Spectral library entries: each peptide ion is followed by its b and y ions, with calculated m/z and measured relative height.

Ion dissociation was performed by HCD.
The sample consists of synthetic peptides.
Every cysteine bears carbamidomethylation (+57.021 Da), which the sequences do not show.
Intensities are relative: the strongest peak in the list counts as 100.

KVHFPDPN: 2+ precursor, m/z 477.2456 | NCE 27
230.114:100 (y2)
724.378:74 (b6)
512.298:35 (b4)
365.230:27 (b3)
362.692:24 (b6^2)
589.262:22 (y5)
411.219:17 (b7^2)
442.193:17 (y4)
133.061:13 (y1)
825.389:5 (y7)
345.140:4 (y3)
228.171:3 (b2)
726.321:3 (y6)
413.198:1 (y7^2)

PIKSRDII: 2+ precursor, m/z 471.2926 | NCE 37
731.441:100 (y6)
844.525:31 (y7)
603.346:24 (y5)
132.102:9 (y1)
211.144:6 (b2)
349.203:5 (b6^2)
697.399:5 (b6)
366.224:3 (y6^2)
405.745:3 (b7^2)

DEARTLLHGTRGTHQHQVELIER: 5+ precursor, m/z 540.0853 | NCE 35
659.372:100 (y5)
175.119:98 (y1)
530.330:78 (y4)
417.246:58 (y3)
758.441:47 (y6)
837.427:42 (b15^2)
304.162:40 (y2)
633.330:40 (y16^3)
604.307:38 (b16^3)
686.347:36 (b6)
646.993:31 (b17^3)
773.398:27 (b14^2)
799.431:27 (b7)
558.620:24 (b15^3)
587.643:24 (y15^3)
512.283:22 (y8^2)
573.263:18 (b5)
245.077:16 (b2)
287.135:16 (b5^2)
723.030:13 (b19^3)
886.499:13 (y7)
330.190:9 (y5^2)
515.934:9 (b14^3)
400.219:7 (b7^2)
468.749:7 (b8^2)
625.834:7 (b11^2)
470.248:5 (b13^3)
472.215:5 (b4)
534.953:5 (y13^3)
671.024:5 (y17^3)
680.016:5 (b18^3)
905.956:5 (b16^2)
209.126:4 (y3^2)
343.677:4 (b6^2)
497.259:4 (b9^2)
880.961:4 (y15^2)

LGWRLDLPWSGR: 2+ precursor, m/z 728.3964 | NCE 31
715.389:100 (y6)
741.404:99 (b6)
602.305:33 (y5)
175.119:27 (y1)
854.488:24 (b7)
943.500:22 (y8)
830.416:12 (y7)
513.293:10 (b4)
1281.674:10 (b11)
1137.620:8 (b9)
1224.652:5 (b10)
319.172:4 (y3)
612.830:4 (b10^2)
171.113:3 (b2)
550.304:3 (y9^2)
671.854:3 (y11^2)

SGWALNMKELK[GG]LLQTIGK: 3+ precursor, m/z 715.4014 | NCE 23
907.532:100 (y15^2)
872.013:74 (y14^2)
815.471:67 (y13^2)
331.140:35 (b3)
686.856:30 (b11^2)
772.493:30 (y7)
402.177:27 (b4)
659.409:25 (y6)
743.398:16 (b12^2)
546.325:15 (y5)
204.134:14 (y2)
758.450:14 (y12^2)
799.940:13 (b13^2)
515.261:11 (b5)
692.930:11 (y11^2)
863.969:11 (b14^2)
507.819:9 (y8^2)
1000.572:9 (y16^2)
1130.566:9 (b10)
418.266:8 (y4)
971.035:8 (b16^2)
1014.631:6 (y8)
564.361:5 (y9^2)
914.493:5 (b15^2)
999.546:5 (b17^2)
147.113:4 (y1)
317.218:4 (y3)
629.304:4 (b6)
1017.482:4 (b9)
145.061:3 (b2)
760.345:3 (b7)
628.882:2 (y10^2)
509.245:1 (b9^2)
565.787:1 (b10^2)

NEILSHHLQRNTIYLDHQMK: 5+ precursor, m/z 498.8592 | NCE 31
136.075:100 (imm Y)
599.646:76 (y14^3)
147.113:58 (y1)
272.139:55 (y4^2)
658.298:55 (y5)
543.271:51 (y4)
674.343:50 (y16^3)
244.093:44 (b2)
645.332:39 (y15^3)
934.445:38 (y7)
771.382:34 (y6)
898.965:24 (y14^2)
712.037:22 (y17^3)
406.212:20 (y3)
278.153:18 (y2)
467.726:18 (y7^2)
553.959:18 (y13^3)
830.435:16 (y13^2)
357.177:14 (b3)
773.893:14 (y12^2)
386.195:12 (y6^2)
722.376:12 (b12^2)
329.652:11 (y5^2)
516.265:11 (y12^3)
536.780:6 (b9^2)
312.153:5 (y7^3)
473.578:4 (y11^3)

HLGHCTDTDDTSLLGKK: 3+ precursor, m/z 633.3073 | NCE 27
824.386:100 (y15^2)
411.172:81 (b7^2)
576.722:73 (b10^2)
880.928:59 (y16^2)
519.209:55 (b9^2)
251.150:37 (b2)
1077.579:37 (y10)
746.477:33 (y7)
1192.606:32 (y11)
353.658:29 (b6^2)
445.231:28 (b4)
645.429:28 (y6)
303.134:26 (b5^2)
147.113:17 (y1)
976.531:17 (y9)
332.229:16 (y3)
727.346:16 (y13^2)
605.261:14 (b5)
445.313:12 (y4)
461.695:12 (b8^2)
539.293:12 (y10^2)
861.504:11 (y8)
821.336:10 (b7)

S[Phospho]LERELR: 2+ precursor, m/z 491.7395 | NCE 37
288.203:100 (y2)
408.240:91 (y6^2)
175.119:67 (y1)
287.177:40 (y4^2)
417.246:23 (y3)
351.698:13 (y5^2)
702.389:2 (y5)

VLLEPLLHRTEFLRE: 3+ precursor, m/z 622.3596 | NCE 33
826.960:100 (y13^2)
705.896:98 (y11^2)
770.418:36 (y12^2)
213.160:30 (b2)
883.502:17 (y14^2)
326.244:6 (b3)
600.828:6 (y9^2)
544.286:4 (y8^2)
148.060:3 (y1)
657.370:3 (y10^2)
564.314:2 (y4)
455.286:1 (b4)
794.404:1 (y6)

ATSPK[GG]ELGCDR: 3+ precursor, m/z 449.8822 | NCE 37
507.198:100 (y4)
620.282:55 (y5)
749.325:54 (y6)
544.761:44 (y8^2)
175.119:35 (y1)
991.463:20 (y7)
450.177:18 (y3)
173.092:16 (b2)
290.146:11 (y2)
496.235:4 (y7^2)
1088.515:4 (y8)
225.592:3 (y3^2)
588.277:2 (y9^2)
728.357:1 (b6)